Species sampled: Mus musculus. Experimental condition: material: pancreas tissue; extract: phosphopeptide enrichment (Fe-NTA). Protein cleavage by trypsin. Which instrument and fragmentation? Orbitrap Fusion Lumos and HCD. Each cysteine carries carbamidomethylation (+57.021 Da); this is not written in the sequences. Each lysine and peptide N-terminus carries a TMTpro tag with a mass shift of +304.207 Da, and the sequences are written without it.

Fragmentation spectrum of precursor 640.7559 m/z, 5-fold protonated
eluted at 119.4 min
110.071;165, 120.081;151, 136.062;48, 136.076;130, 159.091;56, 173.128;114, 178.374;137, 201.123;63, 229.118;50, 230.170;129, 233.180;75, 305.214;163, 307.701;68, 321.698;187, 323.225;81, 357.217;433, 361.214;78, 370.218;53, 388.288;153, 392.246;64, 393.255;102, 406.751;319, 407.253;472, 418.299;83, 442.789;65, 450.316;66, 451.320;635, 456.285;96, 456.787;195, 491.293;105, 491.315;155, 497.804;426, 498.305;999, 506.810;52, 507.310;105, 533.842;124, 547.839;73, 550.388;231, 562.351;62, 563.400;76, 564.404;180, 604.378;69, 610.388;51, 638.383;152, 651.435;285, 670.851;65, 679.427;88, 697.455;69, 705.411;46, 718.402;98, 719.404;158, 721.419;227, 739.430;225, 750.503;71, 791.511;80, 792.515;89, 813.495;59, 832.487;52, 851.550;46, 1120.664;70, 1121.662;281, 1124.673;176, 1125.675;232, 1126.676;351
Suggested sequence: SVFTVEGAEKEDEGVYTVTVK (prob. 90%)
Error: -1.6 ppm
Species: Mus musculus
Precursor neutral mass: 3198.743 Da
Annotated peaks:
451.320  y1
550.388  y2
651.435  y3
750.503  y4
851.550  y5
392.246  b1
491.315  b2
638.383  b3
739.430  b4
721.419  b4-H2O
610.388  a3
120.081  Imm-F
136.076  Imm-Y
305.214  tag ion